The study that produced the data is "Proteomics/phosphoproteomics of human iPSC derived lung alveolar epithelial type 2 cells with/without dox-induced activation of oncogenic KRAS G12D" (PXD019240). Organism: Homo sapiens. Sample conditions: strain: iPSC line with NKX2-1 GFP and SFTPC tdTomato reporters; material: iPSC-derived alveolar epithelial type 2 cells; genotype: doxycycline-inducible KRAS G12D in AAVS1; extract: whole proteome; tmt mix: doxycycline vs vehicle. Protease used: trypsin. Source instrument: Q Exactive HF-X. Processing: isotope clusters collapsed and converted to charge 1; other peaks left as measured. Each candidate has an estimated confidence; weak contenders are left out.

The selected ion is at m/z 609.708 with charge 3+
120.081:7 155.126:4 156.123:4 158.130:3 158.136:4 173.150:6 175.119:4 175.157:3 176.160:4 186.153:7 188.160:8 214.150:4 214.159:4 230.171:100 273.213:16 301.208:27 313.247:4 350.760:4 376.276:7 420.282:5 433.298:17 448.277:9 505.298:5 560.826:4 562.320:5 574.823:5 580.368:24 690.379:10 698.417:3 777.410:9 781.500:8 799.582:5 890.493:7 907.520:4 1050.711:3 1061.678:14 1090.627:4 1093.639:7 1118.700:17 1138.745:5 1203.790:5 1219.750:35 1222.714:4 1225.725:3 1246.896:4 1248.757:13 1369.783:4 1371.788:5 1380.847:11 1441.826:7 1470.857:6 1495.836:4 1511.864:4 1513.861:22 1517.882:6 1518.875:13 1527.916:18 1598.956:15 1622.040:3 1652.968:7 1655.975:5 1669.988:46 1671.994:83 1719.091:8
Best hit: (+229.16)-AFGGQSLK(+229.16)FGK(+229.16)
Assignment confidence: secure
Mods: a TMT 6/10/11-plex tag on the N-terminus, a TMT 6/10/11-plex tag on K8 and a TMT 6/10/11-plex tag on K11; Intensity explained: 35%; Bonds covered: 10 of 10; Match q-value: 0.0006; Taxon: Homo sapiens; Residues the ladder does not order: none
Ion assignments: 120.081: immonium F, 230.171: tag ion, 273.213: a(1), 301.208: b(1), 376.276: y(1), 420.282: a(2), 433.298: y(2), 448.277: b(2), 505.298: b(3), 562.320: b(4), 580.368: y(3), 690.379: b(5), 777.410: b(6), 890.493: b(7), 1050.711: y(5)